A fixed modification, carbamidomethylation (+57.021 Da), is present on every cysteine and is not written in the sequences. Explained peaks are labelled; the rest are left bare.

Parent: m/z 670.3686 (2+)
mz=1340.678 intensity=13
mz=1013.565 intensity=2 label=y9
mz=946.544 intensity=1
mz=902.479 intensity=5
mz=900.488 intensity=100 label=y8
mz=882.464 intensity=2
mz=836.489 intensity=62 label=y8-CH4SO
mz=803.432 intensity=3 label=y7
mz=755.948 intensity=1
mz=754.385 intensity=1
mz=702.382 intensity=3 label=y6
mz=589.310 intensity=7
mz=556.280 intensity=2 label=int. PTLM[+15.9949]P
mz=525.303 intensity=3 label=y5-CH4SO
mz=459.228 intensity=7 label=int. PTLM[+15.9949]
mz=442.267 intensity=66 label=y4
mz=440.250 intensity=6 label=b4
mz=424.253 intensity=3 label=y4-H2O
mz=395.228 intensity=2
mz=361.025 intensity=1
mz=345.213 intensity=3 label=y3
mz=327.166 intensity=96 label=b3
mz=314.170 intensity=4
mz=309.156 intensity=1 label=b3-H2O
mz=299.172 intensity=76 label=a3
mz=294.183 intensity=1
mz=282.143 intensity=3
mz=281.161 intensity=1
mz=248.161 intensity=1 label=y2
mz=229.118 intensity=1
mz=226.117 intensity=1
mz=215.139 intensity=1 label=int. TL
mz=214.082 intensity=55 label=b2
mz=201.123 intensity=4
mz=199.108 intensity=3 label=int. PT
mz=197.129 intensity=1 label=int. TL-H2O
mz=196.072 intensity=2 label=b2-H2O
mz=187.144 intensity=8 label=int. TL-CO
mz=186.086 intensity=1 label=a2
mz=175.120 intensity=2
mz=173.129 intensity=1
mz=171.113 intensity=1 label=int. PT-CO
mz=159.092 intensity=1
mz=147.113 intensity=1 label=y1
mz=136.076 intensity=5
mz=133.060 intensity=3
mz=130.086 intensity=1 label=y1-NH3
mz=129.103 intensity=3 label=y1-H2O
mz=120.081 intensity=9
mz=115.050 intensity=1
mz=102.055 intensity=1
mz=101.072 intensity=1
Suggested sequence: [+27.9949]-ANLIPTLM[+15.9949]PPTK
Chance of being right: 0.85
Molecular formula: C60H102N14O18S; Calculated mass: 1338.7217 Da; Intensity explained: 88%; Bond coverage: 9 of 11; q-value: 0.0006; From protein: Nucleoporin POM33 (SMACR_00774, A0A8S8ZVA8); Taxon: Sordaria macrospora; Residues the ladder does not order: A1-N2, L7-M8

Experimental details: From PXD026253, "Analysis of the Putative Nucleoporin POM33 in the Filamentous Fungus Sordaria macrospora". The sample originates from Sordaria macrospora. The study asks which proteins interact with the putative nucleoporin POM33 in Sordaria macrospora, and whether it anchors the STRIPAK complex. TagRFP-T pulldowns from a POM33-TagRFP-T complemented deletion strain were compared with a free TagRFP-T control strain, with three biological replicates in two independent experiments, followed by label-free quantification. The sample: material: mycelium; medium: biomalt maize medium (BMM), liquid; time: 3 days growth; extract: anti-TagRFP-T pulldown, in-gel tryptic digest. The protease here was trypsin. The instrument used was Q Exactive HF. Multiply charged fragments may be listed at their singly charged m/z, since the data were charge-deconvoluted.